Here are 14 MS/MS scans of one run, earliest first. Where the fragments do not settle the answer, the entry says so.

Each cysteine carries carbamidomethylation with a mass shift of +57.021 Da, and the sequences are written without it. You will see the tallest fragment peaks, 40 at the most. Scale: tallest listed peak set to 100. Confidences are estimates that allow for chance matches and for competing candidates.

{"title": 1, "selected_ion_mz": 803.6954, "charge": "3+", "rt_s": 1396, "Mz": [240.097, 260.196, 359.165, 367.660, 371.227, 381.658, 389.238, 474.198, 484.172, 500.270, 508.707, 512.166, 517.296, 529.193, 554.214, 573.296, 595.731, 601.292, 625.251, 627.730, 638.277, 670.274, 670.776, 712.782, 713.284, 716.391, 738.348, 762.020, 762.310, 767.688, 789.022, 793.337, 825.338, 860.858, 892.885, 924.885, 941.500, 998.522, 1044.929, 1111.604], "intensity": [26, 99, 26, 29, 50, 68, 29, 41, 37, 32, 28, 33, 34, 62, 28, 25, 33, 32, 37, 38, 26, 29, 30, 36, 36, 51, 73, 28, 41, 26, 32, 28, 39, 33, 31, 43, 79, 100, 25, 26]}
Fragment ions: 260.196 -> y2+; 359.165 -> b3+; 371.227 -> y3-H2O+; 381.658 -> b6++; 389.238 -> y3+; 474.198 -> b8++; 484.172 -> a4+; 500.270 -> y4-NH3+; 512.166 -> b4+; 517.296 -> y4+; 554.214 -> b9++; 625.251 -> b5+; 627.730 -> b10++; 716.391 -> y6+; 762.310 -> b6+; 941.500 -> y8+
Candidate sequences:
  SDRELHGQCM[Oxidation]ITPQAQQEIK, carrying an aluminium ion in place of three protons (+23.958 Da) at an undetermined site - 90%
Protein's organism: Flavobacterium johnsoniae

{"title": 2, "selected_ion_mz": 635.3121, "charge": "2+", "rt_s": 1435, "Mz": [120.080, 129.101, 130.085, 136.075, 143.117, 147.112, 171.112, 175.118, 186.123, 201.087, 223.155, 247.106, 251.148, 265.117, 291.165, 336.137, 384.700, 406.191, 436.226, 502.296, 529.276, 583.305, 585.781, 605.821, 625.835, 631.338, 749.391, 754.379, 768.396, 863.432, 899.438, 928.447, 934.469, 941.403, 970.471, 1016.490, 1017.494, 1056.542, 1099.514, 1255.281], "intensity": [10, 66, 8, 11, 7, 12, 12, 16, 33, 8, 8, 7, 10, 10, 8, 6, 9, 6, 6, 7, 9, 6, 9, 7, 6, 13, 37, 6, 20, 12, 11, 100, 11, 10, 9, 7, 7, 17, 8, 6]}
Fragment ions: 143.117 -> a2+; 171.112 -> b2+; 175.118 -> y1+; 384.700 -> y6++; 502.296 -> y4+; 585.781 -> y10++; 631.338 -> y5+; 768.396 -> y6+; 899.438 -> y7+; 970.471 -> y8+; 1099.514 -> y9+
Candidate sequences:
  VAEAMHEAIE[Methyl]R - 85%
Bond coverage: 8 of 10
Protein's organism: Flavobacterium johnsoniae

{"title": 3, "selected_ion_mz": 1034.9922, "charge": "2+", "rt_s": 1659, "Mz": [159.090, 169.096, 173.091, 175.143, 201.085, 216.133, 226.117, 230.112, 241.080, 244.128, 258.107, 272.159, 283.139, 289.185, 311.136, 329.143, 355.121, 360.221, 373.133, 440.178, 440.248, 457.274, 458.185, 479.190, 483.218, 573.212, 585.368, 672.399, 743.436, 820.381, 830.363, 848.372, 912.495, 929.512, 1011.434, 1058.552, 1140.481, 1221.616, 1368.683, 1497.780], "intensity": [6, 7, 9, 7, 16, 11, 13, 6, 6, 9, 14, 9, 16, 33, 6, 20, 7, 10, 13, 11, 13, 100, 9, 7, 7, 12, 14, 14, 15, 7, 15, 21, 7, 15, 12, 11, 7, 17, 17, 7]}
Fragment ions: nothing assigned
Candidate sequences: unknown

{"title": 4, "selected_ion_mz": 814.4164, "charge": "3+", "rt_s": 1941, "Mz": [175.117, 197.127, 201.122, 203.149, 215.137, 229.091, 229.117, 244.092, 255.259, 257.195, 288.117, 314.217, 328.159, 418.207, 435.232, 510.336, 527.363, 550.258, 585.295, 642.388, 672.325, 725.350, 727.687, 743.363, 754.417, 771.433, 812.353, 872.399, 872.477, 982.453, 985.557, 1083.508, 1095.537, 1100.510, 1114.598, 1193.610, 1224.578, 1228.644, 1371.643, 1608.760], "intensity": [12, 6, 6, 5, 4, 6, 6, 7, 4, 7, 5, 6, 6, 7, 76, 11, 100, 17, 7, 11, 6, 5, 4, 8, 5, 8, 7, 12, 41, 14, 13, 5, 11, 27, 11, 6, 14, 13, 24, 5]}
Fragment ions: 175.117 -> y1+; 197.127 -> int. PV; 201.122 -> int. VE-CO; 215.137 -> int. IT; 229.091 -> int. NN; 229.117 -> int. VE; 244.092 -> int. NE; 288.117 -> int. ESA; 314.217 -> y2-NH3+; 328.159 -> int. NNV; 510.336 -> y4-NH3+; 527.363 -> y4+; 585.295 -> b5+; 642.388 -> y5+; 672.325 -> b6+; 725.350 -> b7-H2O+; 743.363 -> b7+; 771.433 -> y6+; 872.399 -> b8+; 872.477 -> y7+; 985.557 -> y8+; 1100.510 -> b10+; 1114.598 -> y9+; 1228.644 -> y10+
Candidate sequences:
  KNNVESAEIDLNEITEDPVK[Dimethyl]R - 80%
  KNNVESAEIDLNEITEDPVKR[Dimethyl] - 5%
Protein's organism: Flavobacterium johnsoniae

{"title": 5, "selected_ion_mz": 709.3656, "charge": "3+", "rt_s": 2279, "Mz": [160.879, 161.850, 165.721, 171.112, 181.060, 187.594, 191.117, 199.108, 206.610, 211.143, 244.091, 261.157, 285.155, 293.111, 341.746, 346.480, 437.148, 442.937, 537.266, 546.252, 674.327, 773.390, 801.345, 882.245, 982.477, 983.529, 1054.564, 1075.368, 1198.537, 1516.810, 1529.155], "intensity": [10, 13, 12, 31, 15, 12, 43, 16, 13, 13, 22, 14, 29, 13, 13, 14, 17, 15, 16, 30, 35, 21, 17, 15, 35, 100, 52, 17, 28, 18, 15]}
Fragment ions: 171.112 -> b2+; 285.155 -> b3+; 537.266 -> y4+; 546.252 -> int. PTFAE; 674.327 -> y5+; 773.390 -> y6+; 983.529 -> y8+; 1054.564 -> y9+
Candidate sequences:
  VANEPTFAELAPLVHNM[Dioxidation]IK - 40%

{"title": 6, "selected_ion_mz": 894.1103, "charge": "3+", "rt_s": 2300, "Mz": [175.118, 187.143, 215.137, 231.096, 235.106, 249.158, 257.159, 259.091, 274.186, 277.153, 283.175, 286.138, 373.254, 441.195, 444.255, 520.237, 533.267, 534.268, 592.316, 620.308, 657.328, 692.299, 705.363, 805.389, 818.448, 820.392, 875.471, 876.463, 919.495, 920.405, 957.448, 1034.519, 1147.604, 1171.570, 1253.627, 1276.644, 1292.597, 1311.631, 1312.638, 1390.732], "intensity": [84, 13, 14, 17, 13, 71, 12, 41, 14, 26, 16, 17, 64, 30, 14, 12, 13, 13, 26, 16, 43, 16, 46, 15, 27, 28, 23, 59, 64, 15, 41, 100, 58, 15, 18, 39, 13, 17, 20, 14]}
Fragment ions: nothing assigned
Candidate sequences: none found

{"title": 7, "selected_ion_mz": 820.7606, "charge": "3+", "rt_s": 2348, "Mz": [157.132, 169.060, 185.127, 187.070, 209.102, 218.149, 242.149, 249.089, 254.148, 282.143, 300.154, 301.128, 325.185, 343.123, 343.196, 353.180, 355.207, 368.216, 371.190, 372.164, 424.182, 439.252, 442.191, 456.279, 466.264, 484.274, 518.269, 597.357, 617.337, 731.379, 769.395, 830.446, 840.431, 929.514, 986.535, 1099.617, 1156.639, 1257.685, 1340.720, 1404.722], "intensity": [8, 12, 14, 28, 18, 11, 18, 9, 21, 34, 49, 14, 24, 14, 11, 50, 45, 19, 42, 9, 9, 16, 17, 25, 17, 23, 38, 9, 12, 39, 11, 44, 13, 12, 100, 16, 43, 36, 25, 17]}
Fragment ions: 157.132 -> int. LA-CO; 169.060 -> b2-H2O+; 185.127 -> int. LA; 187.070 -> b2+; 209.102 -> int. HA; 218.149 -> y2+; 242.149 -> int. GLA; 249.089 -> int. M[Oxidation]T; 282.143 -> b3-H2O+; 300.154 -> b3+; 301.128 -> int. YH; 343.196 -> a4+; 353.180 -> b4-H2O+; 355.207 -> y3+; 371.190 -> b4+; 372.164 -> int. YHA; 456.279 -> a5+; 466.264 -> b5-H2O+; 484.274 -> b5+; 518.269 -> y4+; 597.357 -> b6+; 617.337 -> y5+; 731.379 -> y6+; 830.446 -> y7+; 929.514 -> y8+; 986.535 -> y9+; 1099.617 -> y10+; 1156.639 -> y11+; 1257.685 -> y12+; 1340.720 -> y13-CH4SO+; 1404.722 -> y13+
Candidate sequences:
  EGLALIN[Deamidated]GTSVM[Oxidation]TGIGVVNVYHAK - 90%
Bond coverage: 17 of 23
Protein's organism: Flavobacterium johnsoniae

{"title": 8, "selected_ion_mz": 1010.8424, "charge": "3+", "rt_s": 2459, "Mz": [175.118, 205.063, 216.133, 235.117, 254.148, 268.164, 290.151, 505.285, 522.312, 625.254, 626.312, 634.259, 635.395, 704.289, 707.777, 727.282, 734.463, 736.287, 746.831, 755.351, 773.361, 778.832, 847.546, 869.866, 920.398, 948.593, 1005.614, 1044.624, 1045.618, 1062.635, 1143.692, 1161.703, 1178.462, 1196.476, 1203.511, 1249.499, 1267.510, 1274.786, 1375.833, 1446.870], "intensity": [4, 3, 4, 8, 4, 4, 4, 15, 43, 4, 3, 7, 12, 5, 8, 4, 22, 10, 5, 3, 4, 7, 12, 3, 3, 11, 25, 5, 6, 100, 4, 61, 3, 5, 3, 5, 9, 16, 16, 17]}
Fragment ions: 175.118 -> y1+; 205.063 -> int. M[Oxidation]G; 216.133 -> int. SK; 235.117 -> int. PH; 505.285 -> y4-NH3+; 522.312 -> y4+; 625.254 -> b11-H2O++; 626.312 -> b6-H2O+; 634.259 -> b11++; 635.395 -> y5+; 707.777 -> b12++; 727.282 -> b13-H2O++; 734.463 -> y6+; 736.287 -> b13++; 755.351 -> b7-H2O+; 773.361 -> b7+; 847.546 -> y7+; 869.866 -> b16-H2O++; 948.593 -> y8+; 1005.614 -> y9+; 1044.624 -> y10-H2O+; 1045.618 -> y10-NH3+; 1062.635 -> y10+; 1143.692 -> y11-H2O+; 1161.703 -> y11+; 1178.462 -> b10-H2O+; 1196.476 -> b10+; 1249.499 -> b11-H2O+; 1267.510 -> b11+; 1274.786 -> y12+; 1375.833 -> y13+; 1446.870 -> y14+
Candidate sequences:
  EGISKEEM[Dioxidation]MEAM[Oxidation]GIATLVGGTIVIPHLR - 50%
  EGISKEEMM[Dioxidation]EAM[Oxidation]GIATLVGGTIVIPHLR - 35%
Protein's organism: Flavobacterium johnsoniae

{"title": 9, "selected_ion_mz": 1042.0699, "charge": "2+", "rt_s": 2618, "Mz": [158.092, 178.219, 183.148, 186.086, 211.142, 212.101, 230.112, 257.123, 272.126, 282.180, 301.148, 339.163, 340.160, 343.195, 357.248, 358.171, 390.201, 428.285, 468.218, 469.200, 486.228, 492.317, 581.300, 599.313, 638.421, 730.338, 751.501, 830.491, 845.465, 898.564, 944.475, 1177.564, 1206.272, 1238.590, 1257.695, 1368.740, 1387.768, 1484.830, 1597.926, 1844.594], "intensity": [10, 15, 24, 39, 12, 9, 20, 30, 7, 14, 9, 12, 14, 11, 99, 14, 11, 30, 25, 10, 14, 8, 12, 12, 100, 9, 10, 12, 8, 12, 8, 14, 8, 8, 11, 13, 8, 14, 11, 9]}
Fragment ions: 158.092 -> a2+; 183.148 -> int. LP-CO; 186.086 -> b2+; 211.142 -> int. LP; 212.101 -> int. TQ-H2O; 230.112 -> int. TQ; 257.123 -> b3+; 282.180 -> int. PLA; 301.148 -> int. ATQ; 340.160 -> b4-H2O+; 343.195 -> int. TQI; 357.248 -> y3+; 358.171 -> b4+; 390.201 -> int. Q[Deamidated]FL; 428.285 -> y4+; 468.218 -> b5-H2O+; 469.200 -> b5-NH3+; 486.228 -> b5+; 492.317 -> int. PLAPL; 581.300 -> b6-H2O+; 599.313 -> b6+; 638.421 -> y6+; 751.501 -> y7+; 898.564 -> y8+; 1257.695 -> y11+; 1368.740 -> y12-NH3+; 1484.830 -> y13+; 1597.926 -> y14+
Candidate sequences:
  NAATQIVQTEQ[Deamidated]FLPLAPLK - 95%
Bond coverage: 11 of 18
Protein's organism: Flavobacterium johnsoniae

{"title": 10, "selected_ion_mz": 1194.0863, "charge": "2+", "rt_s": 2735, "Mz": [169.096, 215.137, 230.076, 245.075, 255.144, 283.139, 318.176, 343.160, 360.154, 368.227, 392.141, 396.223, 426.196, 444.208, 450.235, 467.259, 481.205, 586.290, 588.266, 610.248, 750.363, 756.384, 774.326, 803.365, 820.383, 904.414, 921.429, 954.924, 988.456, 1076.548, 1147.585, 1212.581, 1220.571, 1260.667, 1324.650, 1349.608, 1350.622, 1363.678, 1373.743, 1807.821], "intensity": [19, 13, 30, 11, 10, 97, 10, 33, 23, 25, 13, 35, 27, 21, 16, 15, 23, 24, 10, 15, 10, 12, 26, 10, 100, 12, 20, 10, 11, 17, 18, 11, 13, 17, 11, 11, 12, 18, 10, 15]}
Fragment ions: 283.139 -> int. PAN; 318.176 -> y3+; 360.154 -> int. PDF; 396.223 -> int. LPAN; 450.235 -> b5-NH3+; 467.259 -> b5+; 481.205 -> y4+; 588.266 -> int. PDFVE; 610.248 -> y5+; 803.365 -> y7-NH3+; 820.383 -> y7+; 904.414 -> y16++; 921.429 -> y8+; 1220.571 -> y11+; 1349.608 -> y12+; 1350.622 -> y12+ 13C; 1807.821 -> y16+
Candidate sequences:
  ALPANLPDFVEADITPLEM[Dioxidation]GNK - 40%

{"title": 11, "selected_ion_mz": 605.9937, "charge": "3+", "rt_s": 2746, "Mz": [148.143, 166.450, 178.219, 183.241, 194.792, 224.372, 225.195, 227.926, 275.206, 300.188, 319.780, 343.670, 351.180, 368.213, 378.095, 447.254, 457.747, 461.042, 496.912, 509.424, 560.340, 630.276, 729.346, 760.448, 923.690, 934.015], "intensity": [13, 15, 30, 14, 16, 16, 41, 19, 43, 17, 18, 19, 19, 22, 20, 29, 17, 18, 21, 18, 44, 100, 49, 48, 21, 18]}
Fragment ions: 225.195 -> a2+; 275.206 -> y2+; 368.213 -> b3+; 378.095 -> int. DM[Oxidation]D; 447.254 -> y4+; 560.340 -> y5+; 630.276 -> b5+; 729.346 -> b6+; 760.448 -> y7+
Candidate sequences:
  [Delta:H(2)C(2)]-LLDM[Oxidation]DVVDISIIGDKK - 40%

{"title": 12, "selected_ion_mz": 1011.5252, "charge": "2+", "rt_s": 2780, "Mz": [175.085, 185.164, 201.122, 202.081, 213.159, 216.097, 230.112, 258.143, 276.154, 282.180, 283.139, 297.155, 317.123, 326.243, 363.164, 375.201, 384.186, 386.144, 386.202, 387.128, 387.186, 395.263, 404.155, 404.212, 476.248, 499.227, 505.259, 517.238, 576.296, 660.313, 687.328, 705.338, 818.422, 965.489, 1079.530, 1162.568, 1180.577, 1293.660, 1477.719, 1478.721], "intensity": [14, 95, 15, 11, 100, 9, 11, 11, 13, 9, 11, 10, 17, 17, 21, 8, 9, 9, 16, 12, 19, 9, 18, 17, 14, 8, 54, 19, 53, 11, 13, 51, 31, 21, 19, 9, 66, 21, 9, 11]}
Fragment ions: 185.164 -> a2+; 201.122 -> int. LS; 202.081 -> int. SN; 213.159 -> b2+; 216.097 -> int. TN; 230.112 -> int. TQ; 258.143 -> y2-H2O+; 276.154 -> y2+; 317.123 -> int. NW[Oxidation]; 326.243 -> b3+; 363.164 -> int. TNF; 375.201 -> int. NFI; 386.144 -> int. SNW[Oxidation]-H2O; 386.202 -> y3-H2O+; 387.186 -> y3-NH3+; 395.263 -> b4-H2O+; 404.155 -> int. SNW[Oxidation]; 404.212 -> y3+; 476.248 -> int. ITNF; 505.259 -> y4+; 517.238 -> int. LSNW[Oxidation]; 576.296 -> y5+; 687.328 -> y6-H2O+; 705.338 -> y6+; 818.422 -> y7+; 965.489 -> y8+; 1079.530 -> y9+; 1162.568 -> y10-H2O+; 1180.577 -> y10+; 1293.660 -> y11+; 1477.719 -> y12-H2O+; 1478.721 -> y12-NH3+
Candidate sequences:
  VILSNW[Oxidation]ITNFIEATQEK - 75%

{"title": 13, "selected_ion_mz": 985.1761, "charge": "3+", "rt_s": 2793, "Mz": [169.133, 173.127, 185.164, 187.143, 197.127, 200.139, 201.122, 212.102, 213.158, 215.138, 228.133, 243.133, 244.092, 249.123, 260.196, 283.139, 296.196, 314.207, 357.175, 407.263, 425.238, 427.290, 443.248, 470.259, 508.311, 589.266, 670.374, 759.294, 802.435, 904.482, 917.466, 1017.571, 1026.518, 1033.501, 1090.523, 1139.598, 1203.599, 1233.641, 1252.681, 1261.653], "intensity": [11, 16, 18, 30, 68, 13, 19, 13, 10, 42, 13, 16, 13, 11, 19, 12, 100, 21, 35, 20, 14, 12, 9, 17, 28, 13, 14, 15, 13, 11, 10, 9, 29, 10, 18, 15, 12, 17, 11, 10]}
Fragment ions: 173.127 -> int. TV-CO; 185.164 -> int. VI-CO; 187.143 -> a2+; 197.127 -> b2-H2O+; 200.139 -> int. NI-CO; 201.122 -> int. TV; 213.158 -> int. VI; 215.138 -> b2+; 228.133 -> int. NI; 243.133 -> int. IE; 244.092 -> int. EN; 249.123 -> int. TF; 260.196 -> y2+; 296.196 -> b3-H2O+; 314.207 -> b3+; 357.175 -> int. IEN; 407.263 -> y3+; 427.290 -> b4+; 443.248 -> int. TVIE; 470.259 -> int. IENI; 508.311 -> y4+; 670.374 -> b6+; 1033.501 -> y9+; 1090.523 -> y10+; 1203.599 -> y11+
Candidate sequences:
  ITVIENILDKVDHM[Oxidation]IIGGGM[Dioxidation]TFTFIK - 35%

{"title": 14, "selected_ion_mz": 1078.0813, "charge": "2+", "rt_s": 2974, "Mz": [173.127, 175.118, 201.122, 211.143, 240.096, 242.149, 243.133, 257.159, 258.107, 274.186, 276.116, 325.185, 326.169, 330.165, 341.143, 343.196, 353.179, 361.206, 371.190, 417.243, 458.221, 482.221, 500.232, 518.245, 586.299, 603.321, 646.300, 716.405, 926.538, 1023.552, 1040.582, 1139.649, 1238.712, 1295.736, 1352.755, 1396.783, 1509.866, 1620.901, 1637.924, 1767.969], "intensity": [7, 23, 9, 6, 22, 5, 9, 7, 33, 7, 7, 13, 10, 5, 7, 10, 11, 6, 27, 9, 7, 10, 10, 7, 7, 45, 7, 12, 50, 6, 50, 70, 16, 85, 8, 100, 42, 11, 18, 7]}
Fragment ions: 173.127 -> int. SL-CO; 175.118 -> y1+; 201.122 -> int. SL; 211.143 -> int. PL; 242.149 -> int. QL; 243.133 -> int. LE; 257.159 -> y2-NH3+; 258.107 -> b3-H2O+; 274.186 -> y2+; 276.116 -> b3+; 325.185 -> int. NPL; 330.165 -> int. SLE; 343.196 -> int. QLT; 371.190 -> b4-H2O+; 417.243 -> y3+; 458.221 -> int. SLEQ; 500.232 -> b5-H2O+; 518.245 -> b5+; 586.299 -> y4-NH3+; 603.321 -> y4+; 646.300 -> b6+; 716.405 -> y5+; 926.538 -> y7+; 1023.552 -> y8-NH3+; 1040.582 -> y8+; 1139.649 -> y9+; 1238.712 -> y10+; 1295.736 -> y11+; 1396.783 -> y12+; 1509.866 -> y13+; 1620.901 -> y14-NH3+; 1637.924 -> y14+
Candidate sequences:
  TSSLEQLTGVVNPLIWE[Methyl]VR - 90%
Bond coverage: 14 of 18
Protein's organism: Flavobacterium johnsoniae

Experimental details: The sample comes from Flavobacterium johnsoniae UW101. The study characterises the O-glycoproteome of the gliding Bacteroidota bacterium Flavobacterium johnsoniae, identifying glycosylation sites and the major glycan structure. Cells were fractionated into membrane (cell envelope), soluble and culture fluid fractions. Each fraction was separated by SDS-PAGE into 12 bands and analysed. The sample: strain: UW101; material: soluble fraction; extract: SDS-PAGE gel bands, trypsin digest. The protein sample was treated with trypsin for digestion. The instrument was Orbitrap Fusion Lumos.